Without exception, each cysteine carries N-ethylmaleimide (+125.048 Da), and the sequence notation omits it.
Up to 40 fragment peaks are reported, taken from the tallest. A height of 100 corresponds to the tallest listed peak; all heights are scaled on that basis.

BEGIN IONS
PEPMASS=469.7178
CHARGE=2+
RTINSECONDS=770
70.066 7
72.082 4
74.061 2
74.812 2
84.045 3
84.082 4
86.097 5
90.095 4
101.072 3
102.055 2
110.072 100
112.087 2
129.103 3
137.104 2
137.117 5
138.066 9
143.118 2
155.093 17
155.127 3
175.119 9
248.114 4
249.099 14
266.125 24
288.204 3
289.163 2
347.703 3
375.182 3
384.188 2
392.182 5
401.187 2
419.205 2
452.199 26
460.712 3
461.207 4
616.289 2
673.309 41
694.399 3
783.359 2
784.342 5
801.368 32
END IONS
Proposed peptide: HQGCVNR [99%]
Mods: only the fixed ones
Chemical formula: C37H59N15O12S
Matched intensity: 68%
Cleavages seen: 5 of 6
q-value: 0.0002
Protein match: Glutamate-rich WD repeat-containing protein 1 (l(2)09851, Q8SYL1)
Location: 159-165
Organism: Drosophila melanogaster
Neutral mass: 937.421 Da
Order not shown by the fragments: C4-V5
Marked peaks: Imm-V at 72.082; Imm-Q-NH3 at 84.045; Imm-Q at 101.072; Imm-H at 110.072; Imm-R-NH3 at 112.087; y1 at 175.119; b2-H2O at 248.114; b2-NH3 at 249.099; b2 at 266.125; y2 at 289.163; y6++ at 401.187; parent-H2O++ at 460.712; parent-NH3++ at 461.207; y4 at 616.289; y5 at 673.309; y6-NH3 at 784.342; y6 at 801.368

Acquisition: The specimen is from Drosophila melanogaster. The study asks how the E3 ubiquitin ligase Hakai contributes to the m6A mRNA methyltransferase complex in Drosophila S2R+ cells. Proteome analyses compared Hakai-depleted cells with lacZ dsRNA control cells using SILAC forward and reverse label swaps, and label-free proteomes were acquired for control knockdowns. Experimental condition: strain: S2R+; material: cells; silac mix: Hakai knockdown (heavy) vs lacZ control knockdown (light), forward. Enzyme: trypsin. MS2 spectra: HCD, acquired on Q Exactive Plus.